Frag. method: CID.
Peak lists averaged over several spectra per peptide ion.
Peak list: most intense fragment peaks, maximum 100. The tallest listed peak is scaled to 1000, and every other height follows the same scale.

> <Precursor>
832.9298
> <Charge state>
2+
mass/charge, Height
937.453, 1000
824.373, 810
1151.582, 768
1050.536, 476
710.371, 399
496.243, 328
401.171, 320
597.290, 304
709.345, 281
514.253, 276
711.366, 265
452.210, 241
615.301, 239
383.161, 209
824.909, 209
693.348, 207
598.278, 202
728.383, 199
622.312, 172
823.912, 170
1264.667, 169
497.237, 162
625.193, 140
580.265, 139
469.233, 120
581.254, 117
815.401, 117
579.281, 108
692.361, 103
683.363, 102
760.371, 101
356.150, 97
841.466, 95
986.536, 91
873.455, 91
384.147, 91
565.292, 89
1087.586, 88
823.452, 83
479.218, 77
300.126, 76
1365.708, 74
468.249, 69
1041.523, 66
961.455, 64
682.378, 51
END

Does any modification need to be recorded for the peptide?
Yes, the peptide bears oxidation on M14.

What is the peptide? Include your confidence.
ANNTLTIIDSGIGM[+15.9949]TK, probability 99%

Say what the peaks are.
937.453 y_9, 824.373 y_8, 1151.582 y_11, 1050.536 y_10, 710.371 b_7-H2O, 496.243 b_5-H2O, 401.171 b_4, 597.290 b_6-H2O, 709.345 y_7, 514.253 b_5, 711.366 b_7-NH3, 452.210 y_4, 615.301 b_6, 383.161 b_4-H2O, 598.278 b_6-NH3, 728.383 b_7, 622.312 y_6, 823.912 prec-H2O^2, 1264.667 y_12, 469.233 y_9^2, 683.363 y_13^2, 760.371 y_8-CH4SO, 841.466 b_8, 986.536 y_10-CH4SO, 873.455 y_9-CH4SO, 384.147 b_4-NH3, 565.292 y_5, 1087.586 y_11-CH4SO, 823.452 b_8-H2O, 300.126 b_3, 1365.708 y_13